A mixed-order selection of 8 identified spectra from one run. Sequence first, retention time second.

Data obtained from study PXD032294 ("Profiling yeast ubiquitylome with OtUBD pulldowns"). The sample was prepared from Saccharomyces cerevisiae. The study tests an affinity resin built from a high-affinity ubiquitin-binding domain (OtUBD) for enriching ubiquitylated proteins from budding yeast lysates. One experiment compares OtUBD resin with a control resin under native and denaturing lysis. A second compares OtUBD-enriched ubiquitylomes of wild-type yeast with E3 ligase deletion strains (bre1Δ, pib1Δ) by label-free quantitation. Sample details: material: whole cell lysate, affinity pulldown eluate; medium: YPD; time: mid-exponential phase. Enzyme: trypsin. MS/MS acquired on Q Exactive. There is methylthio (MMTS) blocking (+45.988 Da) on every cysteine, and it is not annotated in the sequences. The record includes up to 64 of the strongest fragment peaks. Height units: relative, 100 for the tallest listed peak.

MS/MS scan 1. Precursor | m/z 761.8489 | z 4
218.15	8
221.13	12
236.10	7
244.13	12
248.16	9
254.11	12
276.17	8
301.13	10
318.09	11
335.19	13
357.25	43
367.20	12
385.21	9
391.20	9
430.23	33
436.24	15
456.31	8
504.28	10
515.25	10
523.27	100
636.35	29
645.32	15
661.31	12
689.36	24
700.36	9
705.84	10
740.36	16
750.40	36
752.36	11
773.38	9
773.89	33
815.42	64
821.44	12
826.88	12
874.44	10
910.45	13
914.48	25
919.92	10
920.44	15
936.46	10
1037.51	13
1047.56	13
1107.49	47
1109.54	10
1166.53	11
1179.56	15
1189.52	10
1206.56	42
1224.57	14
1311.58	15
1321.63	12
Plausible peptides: {"FKDLNATSDDVWNEDKETDANISTSTK": 0.90}
Peak annotations: 248.16 [y2 +TK], 335.19 [y3 +S], 436.24 [y4 +T], 523.27 [y5 +S], 636.35 [y6 +I], 750.40 [y7 +N], 821.44 [y8 +A], 936.46 [y9 +D], 1037.51 [y10 +T], 1166.53 [y11 +E], 826.88 [y15^2], 919.92 [y16^2 +W], 276.17 [b2 +FK], 391.20 [b3 +D], 504.28 [b4 +L], 689.36 [b6 +NA], 1107.49 [b10], 1206.56 [b11 +V], 367.20 [y7-NH3^2], 244.13 [b4-NH3^2], 773.38 [b7-NH3], 1189.52 [b11-NH3], 301.13 [internal WN], 318.09 [internal SDD]
tR = 93.1 min

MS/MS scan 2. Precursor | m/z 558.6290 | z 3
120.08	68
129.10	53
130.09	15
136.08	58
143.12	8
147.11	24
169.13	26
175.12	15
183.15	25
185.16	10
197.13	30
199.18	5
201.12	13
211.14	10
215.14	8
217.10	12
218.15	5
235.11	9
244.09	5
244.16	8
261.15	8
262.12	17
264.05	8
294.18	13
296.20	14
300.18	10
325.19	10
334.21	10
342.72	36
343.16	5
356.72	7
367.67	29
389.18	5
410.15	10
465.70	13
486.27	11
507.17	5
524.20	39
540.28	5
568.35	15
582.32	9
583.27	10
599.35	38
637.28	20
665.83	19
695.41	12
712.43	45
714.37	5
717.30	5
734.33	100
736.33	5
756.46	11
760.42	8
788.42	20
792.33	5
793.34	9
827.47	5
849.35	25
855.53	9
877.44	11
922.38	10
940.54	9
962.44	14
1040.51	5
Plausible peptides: {"KKNDLILDPINCNK": 0.99}
Peak annotations: 147.11 [y1 +K], 261.15 [y2 +N], 410.15 [y3 +C], 524.20 [y4 +N], 637.28 [y5 +I], 734.33 [y6 +P], 367.67 [y6^2], 849.35 [y7 +D], 962.44 [y8 +L], 129.10 [b2^2 +KK], 486.27 [b4 +ND], 599.35 [b5 +L], 300.18 [b5^2], 712.43 [b6 +I], 356.72 [b6^2], 940.54 [b8 +LD], 130.09 [y1-NH3], 507.17 [y4-NH3], 717.30 [y6-NH3], 582.32 [b5-NH3], 695.41 [b6-NH3], 183.15 [internal PI-CO], 211.14 [internal PI], 264.05 [internal NC], 325.19 [internal PIN], 343.16 [internal NDL]
tR = 101.6 min

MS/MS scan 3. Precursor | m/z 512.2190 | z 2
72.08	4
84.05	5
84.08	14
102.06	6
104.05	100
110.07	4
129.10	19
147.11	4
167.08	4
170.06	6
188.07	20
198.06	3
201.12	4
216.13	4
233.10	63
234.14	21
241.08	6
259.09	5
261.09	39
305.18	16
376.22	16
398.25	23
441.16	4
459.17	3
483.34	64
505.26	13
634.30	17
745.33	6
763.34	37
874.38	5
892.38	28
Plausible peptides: {"MEEEEAASK": 0.99}
Peak annotations: 147.11 [y1 +K], 234.14 [y2 +S], 305.18 [y3 +A], 376.22 [y4 +A], 505.26 [y5 +E], 634.30 [y6 +E], 763.34 [y7 +E], 892.38 [y8 +E], 261.09 [b2 +ME], 129.10 [y1-H2O], 216.13 [y2-H2O], 745.33 [y7-H2O], 874.38 [y8-H2O], 233.10 [a2], 241.08 [internal EE-H2O], 259.09 [internal EE], 459.17 [internal EEEA], 84.05 [imm. E-H2O], 84.08 [imm. K-NH3], 102.06 [imm. E], 104.05 [imm. M]
tR = 23.4 min

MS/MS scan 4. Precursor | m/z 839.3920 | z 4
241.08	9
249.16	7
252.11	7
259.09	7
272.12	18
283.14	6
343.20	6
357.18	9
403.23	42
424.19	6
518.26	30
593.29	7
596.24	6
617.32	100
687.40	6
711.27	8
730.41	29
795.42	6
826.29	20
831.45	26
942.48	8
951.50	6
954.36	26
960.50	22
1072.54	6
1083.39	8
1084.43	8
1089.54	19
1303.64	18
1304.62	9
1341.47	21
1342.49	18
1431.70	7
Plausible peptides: {"HNTAGDDDQEEEIQDILKDVEETIVDLDR": 0.99}
Peak annotations: 403.23 [y3 +LDR], 518.26 [y4 +D], 617.32 [y5 +V], 730.41 [y6 +I], 831.45 [y7 +T], 960.50 [y8 +E], 1089.54 [y9 +E], 1303.64 [y11 +DV], 252.11 [b2 +HN], 424.19 [b4 +TA], 596.24 [b6 +GD], 711.27 [b7 +D], 826.29 [b8 +D], 954.36 [b9 +Q], 1083.39 [b10 +E], 1341.47 [b12 +EE], 942.48 [y8-H2O], 241.08 [internal EE-H2O], 259.09 [internal EE], 343.20 [internal KDV], 357.18 [internal IQD]
tR = 173.4 min

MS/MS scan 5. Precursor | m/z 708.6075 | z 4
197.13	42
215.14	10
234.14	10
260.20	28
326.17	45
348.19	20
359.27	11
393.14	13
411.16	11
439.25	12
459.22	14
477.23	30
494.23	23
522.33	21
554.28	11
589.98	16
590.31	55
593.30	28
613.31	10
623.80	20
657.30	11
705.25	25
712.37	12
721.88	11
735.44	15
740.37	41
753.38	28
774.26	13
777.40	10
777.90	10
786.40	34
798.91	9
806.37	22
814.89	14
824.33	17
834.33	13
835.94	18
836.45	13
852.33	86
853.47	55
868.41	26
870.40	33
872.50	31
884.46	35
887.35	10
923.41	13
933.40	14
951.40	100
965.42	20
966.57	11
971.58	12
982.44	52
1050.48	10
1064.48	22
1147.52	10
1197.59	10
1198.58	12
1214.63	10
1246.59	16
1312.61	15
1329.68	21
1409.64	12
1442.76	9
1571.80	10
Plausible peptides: {"YMHSADFVLPVEIDDQVHNVYVIK": 0.99}
Peak annotations: 260.20 [y2 +IK], 359.27 [y3 +V], 522.33 [y4 +Y], 735.44 [y6 +NV], 872.50 [y7 +H], 1329.68 [y11], 1442.76 [y12 +I], 721.88 [y12^2], 1571.80 [y13 +E], 786.40 [y13^2], 835.94 [y14^2 +V], 884.46 [y15^2 +P], 589.98 [y15^3], 852.33 [b7], 951.40 [b8 +V], 1064.48 [b9 +L], 777.40 [y13-H2O^2], 777.90 [y13-NH3^2], 834.33 [b7-H2O], 933.40 [b8-H2O], 923.41 [a8], 326.17 [internal PVE], 411.16 [internal HSAD], 439.25 [internal LPVE], 554.28 [internal PVEID]
tR = 150.1 min

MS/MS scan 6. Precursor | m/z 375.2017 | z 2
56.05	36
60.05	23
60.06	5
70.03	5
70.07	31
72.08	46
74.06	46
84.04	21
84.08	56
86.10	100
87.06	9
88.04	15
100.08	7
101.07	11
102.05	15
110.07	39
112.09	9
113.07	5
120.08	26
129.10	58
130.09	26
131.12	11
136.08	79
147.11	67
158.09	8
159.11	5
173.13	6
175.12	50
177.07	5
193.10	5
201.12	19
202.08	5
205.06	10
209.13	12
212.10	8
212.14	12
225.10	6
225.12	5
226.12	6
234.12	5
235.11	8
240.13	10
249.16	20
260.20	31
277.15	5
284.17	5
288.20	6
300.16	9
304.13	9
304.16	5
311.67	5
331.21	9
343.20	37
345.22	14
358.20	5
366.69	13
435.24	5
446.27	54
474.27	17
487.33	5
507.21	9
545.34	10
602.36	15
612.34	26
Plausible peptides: {"M[Oxidation]GVTGLR": 0.99}
Peak annotations: 175.12 [y1 +R], 288.20 [y2 +L], 345.22 [y3 +G], 446.27 [y4 +T], 545.34 [y5 +V], 602.36 [y6 +G], 205.06 [b2 +M[Oxidation]G], 304.13 [b3 +V], 158.09 [y1-NH3], 240.13 [b3-CH4SO], 177.07 [a2], 343.20 [precursor-CH4SO^2], 366.69 [precursor-NH3^2], 72.08 [imm. V], 74.06 [imm. T], 86.10 [imm. L/I], 112.09 [imm. R-NH3]
tR = 39.2 min

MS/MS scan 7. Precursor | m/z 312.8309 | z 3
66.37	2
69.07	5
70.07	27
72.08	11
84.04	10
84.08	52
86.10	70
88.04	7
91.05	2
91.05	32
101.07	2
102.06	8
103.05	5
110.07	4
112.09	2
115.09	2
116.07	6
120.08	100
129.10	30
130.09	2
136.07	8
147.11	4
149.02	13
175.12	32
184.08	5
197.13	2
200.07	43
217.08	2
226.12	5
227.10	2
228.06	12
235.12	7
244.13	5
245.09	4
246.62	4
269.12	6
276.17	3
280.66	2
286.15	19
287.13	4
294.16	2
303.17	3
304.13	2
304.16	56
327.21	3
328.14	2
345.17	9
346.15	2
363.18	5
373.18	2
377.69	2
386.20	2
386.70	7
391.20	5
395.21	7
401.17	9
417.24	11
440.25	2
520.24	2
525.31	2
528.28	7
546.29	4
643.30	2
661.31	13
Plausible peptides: {"FKDELER": 0.99}
Peak annotations: 175.12 [y1 +R], 304.16 [y2 +E], 417.24 [y3 +L], 546.29 [y4 +E], 661.31 [y5 +D], 395.21 [y6^2 +K], 276.17 [b2 +FK], 391.20 [b3 +D], 520.24 [b4 +E], 286.15 [y2-H2O], 287.13 [y2-NH3], 528.28 [y4-H2O], 643.30 [y5-H2O], 386.20 [y6-H2O^2], 386.70 [y6-NH3^2], 244.13 [internal KD], 84.04 [imm. E-H2O], 84.08 [imm. K-NH3], 86.10 [imm. L/I], 88.04 [imm. D], 102.06 [imm. E], 112.09 [imm. R-NH3], 120.08 [imm. F]
tR = 42.7 min

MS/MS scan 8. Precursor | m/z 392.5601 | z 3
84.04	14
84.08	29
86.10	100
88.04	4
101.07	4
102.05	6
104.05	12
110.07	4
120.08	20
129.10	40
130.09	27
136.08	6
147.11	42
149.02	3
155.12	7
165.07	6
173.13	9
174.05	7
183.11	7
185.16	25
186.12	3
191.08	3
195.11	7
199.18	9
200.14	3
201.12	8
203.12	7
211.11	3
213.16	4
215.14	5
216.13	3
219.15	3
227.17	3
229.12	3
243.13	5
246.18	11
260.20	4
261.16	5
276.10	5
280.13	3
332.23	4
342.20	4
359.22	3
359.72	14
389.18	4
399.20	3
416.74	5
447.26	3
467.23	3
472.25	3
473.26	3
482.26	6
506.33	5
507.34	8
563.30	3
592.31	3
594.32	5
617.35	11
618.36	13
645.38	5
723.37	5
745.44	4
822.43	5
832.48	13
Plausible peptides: {"LVMSKEDLLK": 0.99}
Peak annotations: 147.11 [y1 +K], 260.20 [y2 +L], 617.35 [y5 +EDL], 745.44 [y6 +K], 832.48 [y7 +S], 416.74 [y7^2], 482.26 [y8^2 +M], 213.16 [b2 +LV], 129.10 [y1-H2O], 130.09 [y1-NH3], 473.26 [y8-H2O^2], 185.16 [a2], 199.18 [internal LL-CO], 201.12 [internal DL-CO], 216.13 [internal SK], 227.17 [internal LL], 229.12 [internal DL], 342.20 [internal DLL], 84.04 [imm. E-H2O], 84.08 [imm. K-NH3], 86.10 [imm. L/I], 88.04 [imm. D], 102.05 [imm. E], 104.05 [imm. M]
tR = 78.2 min